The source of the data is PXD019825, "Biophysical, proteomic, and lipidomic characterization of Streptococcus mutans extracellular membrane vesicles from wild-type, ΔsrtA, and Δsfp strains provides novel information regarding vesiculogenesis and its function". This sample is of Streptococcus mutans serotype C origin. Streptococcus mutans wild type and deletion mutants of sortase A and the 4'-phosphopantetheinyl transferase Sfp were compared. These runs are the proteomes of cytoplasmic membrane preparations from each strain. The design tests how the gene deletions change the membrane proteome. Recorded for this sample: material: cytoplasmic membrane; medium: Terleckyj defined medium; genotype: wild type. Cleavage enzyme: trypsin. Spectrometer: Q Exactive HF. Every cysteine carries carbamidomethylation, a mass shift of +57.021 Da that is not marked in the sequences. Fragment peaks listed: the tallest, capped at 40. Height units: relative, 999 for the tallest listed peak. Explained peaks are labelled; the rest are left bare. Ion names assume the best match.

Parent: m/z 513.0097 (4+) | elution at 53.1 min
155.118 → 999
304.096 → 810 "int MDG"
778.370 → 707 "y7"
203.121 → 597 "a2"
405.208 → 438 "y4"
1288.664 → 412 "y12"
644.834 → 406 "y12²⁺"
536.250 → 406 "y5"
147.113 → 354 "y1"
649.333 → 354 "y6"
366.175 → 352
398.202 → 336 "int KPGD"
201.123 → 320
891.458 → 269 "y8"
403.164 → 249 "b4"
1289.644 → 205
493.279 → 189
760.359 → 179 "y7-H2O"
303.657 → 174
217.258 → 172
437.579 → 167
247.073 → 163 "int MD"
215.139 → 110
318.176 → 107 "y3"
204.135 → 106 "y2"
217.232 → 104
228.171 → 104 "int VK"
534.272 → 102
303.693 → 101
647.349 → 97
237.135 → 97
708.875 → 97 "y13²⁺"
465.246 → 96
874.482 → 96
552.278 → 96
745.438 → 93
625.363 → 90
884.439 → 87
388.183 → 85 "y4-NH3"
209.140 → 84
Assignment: VMDGMVKPGDKIELMSNGK (prob. 99%)
Modifications: none; Molecular formula: C86H149N23O28S3; Monoisotopic mass: 2048.0105 Da; Precursor mass error: -0.4 ppm; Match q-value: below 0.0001; Source protein: Elongation factor 4 (lepA, Q8DTF3); Protein positions: 221-239; Neutral mass: 2048.010 Da; Residues whose order the peaks leave open: V1-G4, M5-V6, P8-K11
Probable co-eluting peptide: DLHVSIEDKEILK, 3+, precursor 513.62. Ions: 366.175 is b3; 465.246 is b4; 552.278 is b5; 874.482 is y7